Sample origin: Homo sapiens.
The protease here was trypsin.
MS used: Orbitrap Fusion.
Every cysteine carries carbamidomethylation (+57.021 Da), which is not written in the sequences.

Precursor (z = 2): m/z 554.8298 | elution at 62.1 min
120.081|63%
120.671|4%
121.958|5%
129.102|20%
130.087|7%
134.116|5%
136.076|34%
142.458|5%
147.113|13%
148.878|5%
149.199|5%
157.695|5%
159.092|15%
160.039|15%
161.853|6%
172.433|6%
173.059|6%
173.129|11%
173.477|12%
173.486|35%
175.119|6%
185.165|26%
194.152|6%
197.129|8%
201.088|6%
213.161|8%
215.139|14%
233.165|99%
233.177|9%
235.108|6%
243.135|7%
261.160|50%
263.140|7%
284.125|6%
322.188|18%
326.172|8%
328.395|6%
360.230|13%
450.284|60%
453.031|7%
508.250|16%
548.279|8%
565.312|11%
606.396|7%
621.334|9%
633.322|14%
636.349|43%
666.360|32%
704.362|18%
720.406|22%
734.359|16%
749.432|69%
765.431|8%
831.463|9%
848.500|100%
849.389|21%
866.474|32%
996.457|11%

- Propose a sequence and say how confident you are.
  FIVIADFRK
Est. probability: 99%

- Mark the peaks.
  848.500 = y(7), 233.165 = a(2), 749.432 = y(6), 120.081 = immonium F, 450.284 = y(3), 261.160 = b(2), 636.349 = y(5), 185.165 = internal-IV-CO, 129.102 = y(1)-H2O, 360.230 = b(3), 147.113 = y(1), 565.312 = y(4), 213.161 = internal-IV, 548.279 = y(4)-NH3, 130.087 = y(1)-NH3

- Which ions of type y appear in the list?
  y1, y3, y4, y5, y6 and y7.

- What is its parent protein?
  Ribose-5-phosphate isomerase (RPIA, P49247), residues 192 to 200.

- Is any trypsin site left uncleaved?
  Missed cleavages: 1; C-terminal to R8.

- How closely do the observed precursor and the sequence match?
  With a calculated m/z of 554.8293, the error comes to +0.9 ppm.